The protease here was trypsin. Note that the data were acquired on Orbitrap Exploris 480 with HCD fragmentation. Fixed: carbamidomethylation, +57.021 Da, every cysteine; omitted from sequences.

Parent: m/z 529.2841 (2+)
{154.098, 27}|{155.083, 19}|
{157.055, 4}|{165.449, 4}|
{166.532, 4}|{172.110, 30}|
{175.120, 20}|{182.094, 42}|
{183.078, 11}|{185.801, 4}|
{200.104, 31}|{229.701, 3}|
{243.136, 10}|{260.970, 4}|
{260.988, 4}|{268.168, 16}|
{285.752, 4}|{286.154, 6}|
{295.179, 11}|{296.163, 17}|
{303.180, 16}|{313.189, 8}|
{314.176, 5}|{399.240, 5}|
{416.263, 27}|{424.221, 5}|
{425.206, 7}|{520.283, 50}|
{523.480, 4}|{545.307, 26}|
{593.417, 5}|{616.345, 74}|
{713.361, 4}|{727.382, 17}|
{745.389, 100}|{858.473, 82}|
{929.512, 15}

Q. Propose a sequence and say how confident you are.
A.
1. QAIEAEIQR: secure

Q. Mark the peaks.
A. 175.120 (y1 +R); 303.180 (y2 +Q); 416.263 (y3 +I); 545.307 (y4 +E); 616.345 (y5 +A); 745.389 (y6 +E); 858.473 (y7 +I); 929.512 (y8 +A); 200.104 (b2 +QA); 313.189 (b3 +I); 286.154 (y2-NH3); 399.240 (y3-NH3); 727.382 (y6-H2O); 182.094 (b2-H2O); 183.078 (b2-NH3); 295.179 (b3-H2O); 296.163 (b3-NH3); 424.221 (b4-H2O); 425.206 (b4-NH3); 172.110 (a2); 520.283 (precursor-H2O^2); 243.136 (internal IE); 314.176 (internal AIE)

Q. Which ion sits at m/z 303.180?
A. Peak m/z 303.180 -> y2: the last 2 residues (QR), charge 1+.

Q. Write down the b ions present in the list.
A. b2 and b3.

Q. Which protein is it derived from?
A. vesicle-fusing ATPase (LOC113505390, A0A7E5WSU8), residues 700 to 708.